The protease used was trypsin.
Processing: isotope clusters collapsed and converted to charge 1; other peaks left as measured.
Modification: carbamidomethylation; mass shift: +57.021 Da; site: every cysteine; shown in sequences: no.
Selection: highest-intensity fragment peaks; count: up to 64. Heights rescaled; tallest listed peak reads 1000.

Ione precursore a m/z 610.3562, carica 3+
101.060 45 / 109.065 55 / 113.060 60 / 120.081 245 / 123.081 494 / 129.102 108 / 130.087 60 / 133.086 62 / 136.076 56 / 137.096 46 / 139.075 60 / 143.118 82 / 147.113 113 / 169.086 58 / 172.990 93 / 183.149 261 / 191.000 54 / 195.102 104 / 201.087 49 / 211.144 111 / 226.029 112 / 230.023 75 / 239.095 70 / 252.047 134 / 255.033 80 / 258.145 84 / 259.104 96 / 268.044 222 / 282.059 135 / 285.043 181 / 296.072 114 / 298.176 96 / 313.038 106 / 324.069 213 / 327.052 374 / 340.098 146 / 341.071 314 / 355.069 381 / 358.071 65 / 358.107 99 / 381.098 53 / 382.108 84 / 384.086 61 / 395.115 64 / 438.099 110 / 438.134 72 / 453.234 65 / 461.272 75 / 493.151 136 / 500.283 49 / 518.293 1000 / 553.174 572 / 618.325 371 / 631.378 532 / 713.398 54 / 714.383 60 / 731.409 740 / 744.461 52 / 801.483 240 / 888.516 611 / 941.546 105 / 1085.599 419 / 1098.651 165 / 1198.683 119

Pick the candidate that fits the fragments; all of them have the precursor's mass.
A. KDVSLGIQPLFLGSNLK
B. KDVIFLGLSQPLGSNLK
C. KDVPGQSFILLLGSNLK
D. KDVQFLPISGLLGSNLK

D fits best. b and y ions with a match: 5 for A, 5 for B, 7 for C and 13 for D.

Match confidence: confident
Peak assignments: 518.293: y5, 731.409: b6, 888.516: y9, 631.378: y6, 1085.599: b10, 618.325: b5, 183.149: int. LP-CO, 120.081: imm(F), 801.483: y8, 1098.651: y11, 1198.683: b11, 147.113: y1, 211.144: int. LP, 129.102: y1-H2O, 941.546: b8, 259.104: int. GSN, 298.176: int. PIS, 258.145: int. ISG, 461.272: y4, 714.383: b6-NH3, 130.087: y1-NH3, 713.398: b6-H2O, 744.461: y7, 500.283: y5-H2O